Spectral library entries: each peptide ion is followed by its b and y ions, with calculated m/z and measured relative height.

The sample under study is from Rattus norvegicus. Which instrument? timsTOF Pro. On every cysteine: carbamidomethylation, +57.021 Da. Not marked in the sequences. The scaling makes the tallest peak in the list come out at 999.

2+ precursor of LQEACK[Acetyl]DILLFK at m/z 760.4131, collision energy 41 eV
407.265   999 <y3>
371.193   965 <b3>
1149.634   621 <y9>
748.460   604 <y6>
1078.597   570 <y8>
520.349   502 <y4>
918.566   469 <y7>
442.230   463 <b4>
242.150   457 <b2>
294.181   429 <y2>
1278.676   367 <y10>
1226.645   327 <b10>
633.433   322 <y5>
602.260   282 <b5>
772.366   260 <b6>
1000.477   152 <b8>
1113.561   124 <b9>
887.393   113 <b7>

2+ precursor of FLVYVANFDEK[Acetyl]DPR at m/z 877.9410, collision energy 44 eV
387.199   999 <y3>
272.172   942 <y2>
261.160   933 <b2>
523.292   867 <b4>
360.228   820 <b3>
622.360   820 <b5>
1062.485   716 <y8>
1133.522   622 <y9>
1395.654   547 <y11>
801.374   519 <y6>
686.347   481 <y5>
557.304   471 <y4>
693.397   471 <b6>
1232.591   415 <y10>
948.442   339 <y7>
954.508   320 <b8>
1494.722   217 <y12>
1483.710   85 <b12>

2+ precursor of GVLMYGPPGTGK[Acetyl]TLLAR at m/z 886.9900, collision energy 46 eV
1152.674   999 <y11>
359.240   696 <y3>
573.372   689 <y5>
1209.695   641 <y12>
270.181   606 <b3>
472.324   482 <y4>
901.547   448 <y8>
743.477   427 <y6>
621.307   413 <b6>
958.568   407 <y9>
401.222   400 <b4>
1055.621   372 <y10>
564.285   365 <b5>
973.481   358 <b10>
1372.758   296 <y13>
800.499   76 <y7>
1503.799   76 <y14>
718.359   69 <b7>

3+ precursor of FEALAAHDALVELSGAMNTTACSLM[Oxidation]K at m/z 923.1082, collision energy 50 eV
798.407   999 <b16++>
463.722   724 <b9++>
762.888   709 <b15++>
520.264   587 <b10++>
461.239   557 <b4>
348.155   526 <b3>
855.400   526 <b8>
1300.569   458 <y12>
603.314   442 <b6>
927.427   389 <y8>
826.380   374 <y7>
926.437   359 <b9>
1267.632   359 <b12>
725.332   343 <y6>
1172.511   336 <y10>
740.373   328 <b7>
1039.521   259 <b10>
654.295   236 <y5>
1041.470   175 <y9>
1138.589   175 <b11>
494.264   153 <y4>

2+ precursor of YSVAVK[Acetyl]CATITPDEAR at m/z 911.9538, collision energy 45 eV
688.326   999 <y6>
421.208   599 <b4>
902.458   511 <y8>
520.277   400 <b5>
973.495   379 <y9>
587.278   361 <y5>
350.171   352 <b3>
850.413   304 <b7>
690.382   282 <b6>
1133.526   264 <y10>
246.156   242 <y2>
921.450   229 <b8>
251.103   224 <b2>
801.410   211 <y7>
1022.498   198 <b9>
1303.631   194 <y11>
1402.699   194 <y12>
375.199   119 <y3>
1473.737   88 <y13>
1135.582   79 <b10>
1236.629   40 <b11>

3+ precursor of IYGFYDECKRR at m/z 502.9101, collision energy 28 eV
615.788   999 <y9++>
697.320   645 <y10++>
513.743   425 <y7++>
587.277   229 <y8++>
334.176   162 <b3>
748.388   151 <y5>
619.346   121 <y4>
863.415   121 <y6>